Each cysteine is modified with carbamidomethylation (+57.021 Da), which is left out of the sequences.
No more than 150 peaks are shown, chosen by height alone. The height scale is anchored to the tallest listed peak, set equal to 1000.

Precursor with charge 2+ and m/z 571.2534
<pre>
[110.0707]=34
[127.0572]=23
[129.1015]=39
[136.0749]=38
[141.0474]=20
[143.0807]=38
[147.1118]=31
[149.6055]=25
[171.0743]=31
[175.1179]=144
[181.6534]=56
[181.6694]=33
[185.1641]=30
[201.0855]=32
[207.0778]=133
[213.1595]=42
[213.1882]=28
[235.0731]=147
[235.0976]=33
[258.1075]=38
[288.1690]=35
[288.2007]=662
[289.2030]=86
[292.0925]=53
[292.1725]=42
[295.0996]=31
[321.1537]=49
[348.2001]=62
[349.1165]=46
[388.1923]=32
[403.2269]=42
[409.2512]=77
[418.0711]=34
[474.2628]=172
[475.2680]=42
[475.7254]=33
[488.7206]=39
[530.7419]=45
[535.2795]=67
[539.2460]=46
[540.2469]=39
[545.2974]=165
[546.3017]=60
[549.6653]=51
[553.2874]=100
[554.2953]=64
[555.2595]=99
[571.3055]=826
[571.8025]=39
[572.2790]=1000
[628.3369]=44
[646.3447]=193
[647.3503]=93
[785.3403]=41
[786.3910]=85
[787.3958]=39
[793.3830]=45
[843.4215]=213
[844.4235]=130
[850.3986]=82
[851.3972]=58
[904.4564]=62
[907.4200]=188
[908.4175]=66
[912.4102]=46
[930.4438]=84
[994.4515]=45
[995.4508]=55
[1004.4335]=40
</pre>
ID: M[+15.9949]SGGM[+15.9949]TAADLR [very high]
Theoretical neutral mass: 1140.4903 Da
Mass error: +1.7 ppm
Matched intensity: 47%
Order taken from the database: none
Assigned peaks:
int(AA)	143.0807
b2-CH4SO	171.0743
y1	175.1179
a2	207.0778
b2	235.0731
int(AAD)	258.1075
y2	288.2007
y2 isotope	289.2030
b3	292.0925
b4	349.1165
y7-H2O 2+	388.1923
y3	403.2269
y4	474.2628
y4 isotope	475.2680
y10-H2O 2+	488.7206
parent-CH4SO 2+	539.2460
y5	545.2974
y5 isotope	546.3017
y6-H2O	628.3369
y6	646.3447
y6 isotope	647.3503
y7	793.3830
y9-CH4SO	843.4215
y9-CH4SO isotope	844.4235
y8	850.3986
y8 isotope	851.3972
y9	907.4200
y9 isotope	908.4175
y10	994.4515
y10 isotope	995.4508

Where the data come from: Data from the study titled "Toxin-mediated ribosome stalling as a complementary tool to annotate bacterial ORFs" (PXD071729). Source species: Mycobacterium tuberculosis H37Rv. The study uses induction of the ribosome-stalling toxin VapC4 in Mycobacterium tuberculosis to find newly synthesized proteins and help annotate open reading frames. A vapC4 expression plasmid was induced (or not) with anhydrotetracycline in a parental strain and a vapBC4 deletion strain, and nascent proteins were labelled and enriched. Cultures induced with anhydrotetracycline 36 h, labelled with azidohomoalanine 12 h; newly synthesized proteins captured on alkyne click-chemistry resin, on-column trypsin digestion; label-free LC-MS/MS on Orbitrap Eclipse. The proteins underwent trypsin digestion. Acquisition was done on Orbitrap Eclipse.